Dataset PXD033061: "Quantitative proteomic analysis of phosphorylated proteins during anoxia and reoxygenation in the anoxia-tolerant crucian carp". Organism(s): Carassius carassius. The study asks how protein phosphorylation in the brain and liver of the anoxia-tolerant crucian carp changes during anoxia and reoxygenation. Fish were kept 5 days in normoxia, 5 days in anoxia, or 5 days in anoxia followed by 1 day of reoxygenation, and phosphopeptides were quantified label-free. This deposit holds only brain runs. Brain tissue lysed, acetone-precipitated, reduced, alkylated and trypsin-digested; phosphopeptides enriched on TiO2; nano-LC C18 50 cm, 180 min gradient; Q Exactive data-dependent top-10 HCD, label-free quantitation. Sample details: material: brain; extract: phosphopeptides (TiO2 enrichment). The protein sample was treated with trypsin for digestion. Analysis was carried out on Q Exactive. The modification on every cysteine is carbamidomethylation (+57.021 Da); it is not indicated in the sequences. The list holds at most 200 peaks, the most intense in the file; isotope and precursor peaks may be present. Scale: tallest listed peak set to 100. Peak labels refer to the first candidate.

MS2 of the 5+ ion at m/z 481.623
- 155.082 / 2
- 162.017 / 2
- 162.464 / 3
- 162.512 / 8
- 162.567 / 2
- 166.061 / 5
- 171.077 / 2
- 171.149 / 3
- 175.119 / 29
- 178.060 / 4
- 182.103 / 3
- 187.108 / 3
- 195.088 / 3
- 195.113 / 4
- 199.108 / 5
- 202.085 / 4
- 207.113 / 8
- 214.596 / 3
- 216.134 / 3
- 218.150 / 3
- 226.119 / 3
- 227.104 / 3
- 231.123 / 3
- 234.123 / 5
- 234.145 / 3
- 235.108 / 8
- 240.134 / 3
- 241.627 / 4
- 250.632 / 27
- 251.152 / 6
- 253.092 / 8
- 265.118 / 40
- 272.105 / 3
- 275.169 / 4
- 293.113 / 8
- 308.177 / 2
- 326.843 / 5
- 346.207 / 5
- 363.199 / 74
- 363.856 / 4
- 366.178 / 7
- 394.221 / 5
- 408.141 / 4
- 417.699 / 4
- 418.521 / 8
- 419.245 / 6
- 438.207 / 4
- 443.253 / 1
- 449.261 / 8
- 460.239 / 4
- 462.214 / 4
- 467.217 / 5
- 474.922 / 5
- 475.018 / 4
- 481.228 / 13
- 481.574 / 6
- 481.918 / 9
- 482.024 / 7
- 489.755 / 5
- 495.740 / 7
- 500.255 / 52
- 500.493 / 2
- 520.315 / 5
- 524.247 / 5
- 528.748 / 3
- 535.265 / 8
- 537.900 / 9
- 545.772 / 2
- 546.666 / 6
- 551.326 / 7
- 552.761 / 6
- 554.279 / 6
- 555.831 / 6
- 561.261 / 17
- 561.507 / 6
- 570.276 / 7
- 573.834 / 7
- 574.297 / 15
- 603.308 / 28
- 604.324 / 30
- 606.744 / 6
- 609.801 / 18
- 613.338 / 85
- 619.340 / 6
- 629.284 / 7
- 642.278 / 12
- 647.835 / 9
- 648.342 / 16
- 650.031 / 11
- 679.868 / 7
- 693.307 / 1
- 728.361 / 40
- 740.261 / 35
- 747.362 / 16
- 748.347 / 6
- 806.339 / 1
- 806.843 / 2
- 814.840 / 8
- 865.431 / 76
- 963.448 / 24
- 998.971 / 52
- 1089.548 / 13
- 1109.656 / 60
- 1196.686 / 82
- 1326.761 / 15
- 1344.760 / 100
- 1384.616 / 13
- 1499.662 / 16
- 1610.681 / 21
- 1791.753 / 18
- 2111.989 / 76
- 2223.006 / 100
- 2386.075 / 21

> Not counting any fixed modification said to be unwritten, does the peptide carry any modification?
No, none.

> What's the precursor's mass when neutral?
Applying (m/z − 1.00728) × 5 yields 2403.079 Da.

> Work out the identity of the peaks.
y1 = 175.119, y3++ = 182.103, KS internal = 216.134, y4-H2O++ = 241.627, y4++ = 250.632, LH internal = 251.152, HD internal = 253.092, a2 = 265.118, b2 = 293.113, y8+++ = 326.843, y3 = 363.199, LHD internal = 366.178, b3 = 408.141, y8++ = 489.755, y4 = 500.255, y9-NH3++ = 545.772, y9++ = 554.279, y14+++ = 570.276, y10-NH3++ = 609.801, y5 = 613.338, y6 = 728.361, y12++ = 747.362, y7 = 865.431, y16++ = 998.971, y9-H2O = 1089.548, b14 = 1791.753, y17 = 2111.989, y18-H2O = 2223.006

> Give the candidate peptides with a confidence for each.
  YEDCKSKEEQELHDIHSTR, 99%